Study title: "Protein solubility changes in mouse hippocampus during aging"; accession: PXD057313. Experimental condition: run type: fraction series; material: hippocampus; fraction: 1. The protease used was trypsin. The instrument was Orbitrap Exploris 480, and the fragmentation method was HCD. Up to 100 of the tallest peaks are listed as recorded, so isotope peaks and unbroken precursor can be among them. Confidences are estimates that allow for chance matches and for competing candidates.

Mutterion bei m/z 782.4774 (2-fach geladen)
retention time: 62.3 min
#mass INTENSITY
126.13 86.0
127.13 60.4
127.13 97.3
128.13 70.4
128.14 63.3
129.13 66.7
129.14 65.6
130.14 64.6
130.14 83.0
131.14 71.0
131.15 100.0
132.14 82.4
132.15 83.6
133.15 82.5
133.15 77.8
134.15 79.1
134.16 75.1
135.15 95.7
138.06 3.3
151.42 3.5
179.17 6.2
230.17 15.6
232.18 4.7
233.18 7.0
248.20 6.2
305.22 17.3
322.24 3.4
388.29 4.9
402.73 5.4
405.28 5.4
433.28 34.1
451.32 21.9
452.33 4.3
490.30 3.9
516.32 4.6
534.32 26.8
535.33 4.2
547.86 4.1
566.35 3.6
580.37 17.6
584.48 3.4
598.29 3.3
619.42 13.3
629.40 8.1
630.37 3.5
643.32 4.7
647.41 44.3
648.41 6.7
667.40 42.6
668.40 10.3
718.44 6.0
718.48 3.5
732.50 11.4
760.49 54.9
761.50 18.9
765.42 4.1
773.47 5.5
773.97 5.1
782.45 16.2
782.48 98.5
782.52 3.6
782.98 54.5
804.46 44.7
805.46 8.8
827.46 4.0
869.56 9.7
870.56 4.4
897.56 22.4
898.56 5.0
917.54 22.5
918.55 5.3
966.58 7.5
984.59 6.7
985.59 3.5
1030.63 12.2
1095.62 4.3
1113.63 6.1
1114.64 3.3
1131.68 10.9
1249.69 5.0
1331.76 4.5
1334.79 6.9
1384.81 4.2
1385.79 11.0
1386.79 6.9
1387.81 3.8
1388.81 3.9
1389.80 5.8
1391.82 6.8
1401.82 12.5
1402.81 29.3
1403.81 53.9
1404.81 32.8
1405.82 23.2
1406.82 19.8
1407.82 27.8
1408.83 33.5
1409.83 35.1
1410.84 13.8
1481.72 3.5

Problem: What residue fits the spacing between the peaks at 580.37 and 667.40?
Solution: The residue mass of serine (S) is 87.03, which matches the gap of 87.03.

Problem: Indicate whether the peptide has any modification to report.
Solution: Yes, the peptide is modified: a TMTpro tag on the N-terminus and a TMTpro tag on K8.

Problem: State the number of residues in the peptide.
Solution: It has 8 residues.

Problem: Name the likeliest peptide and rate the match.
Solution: [TMTpro]-QTLLHSEK[TMTpro]
Confidence: 0.99
Could also be: none in contention

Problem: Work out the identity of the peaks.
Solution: 126.13 = tag reporter, 127.13 = tag reporter, 127.13 = tag reporter, 128.13 = tag reporter, 128.14 = tag reporter, 129.13 = tag reporter, 129.14 = tag reporter, 130.14 = tag reporter, 130.14 = tag reporter, 131.14 = tag reporter, 131.15 = tag reporter, 132.14 = tag reporter, 132.15 = tag reporter, 133.15 = tag reporter, 133.15 = tag reporter, 134.15 = tag reporter, 134.16 = tag reporter, 135.15 = tag reporter, 305.22 = intact tag, 402.73 = y4++, 405.28 = a1+, 433.28 = b1+, 451.32 = y1+, 452.33 = y1+ 13C, 516.32 = b2-H2O+, 534.32 = b2+, 535.33 = b2+ 13C, 566.35 = y7++, 580.37 = y2+, 619.42 = a3+, 629.40 = b3-H2O+, 647.41 = b3+, 648.41 = b3+ 13C, 667.40 = y3+, 668.40 = y3+ 13C, 732.50 = a4+, 760.49 = b4+, 761.50 = b4+ 13C, 773.47 = precursor-H2O++, 782.48 = precursor++, 782.98 = precursor++ 13C, 804.46 = y4+, 805.46 = y4+ 13C, 869.56 = a5+, 870.56 = a5+ 13C, 897.56 = b5+, 898.56 = b5+ 13C, 917.54 = y5+, 918.55 = y5+ 13C, 966.58 = b6-H2O+, 984.59 = b6+, 985.59 = b6+ 13C, 1030.63 = y6+, 1095.62 = b7-H2O+, 1113.63 = b7+, 1114.64 = b7+ 13C, 1131.68 = y7+

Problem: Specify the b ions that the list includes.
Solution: b1, b2, b3, b4, b5, b6 and b7.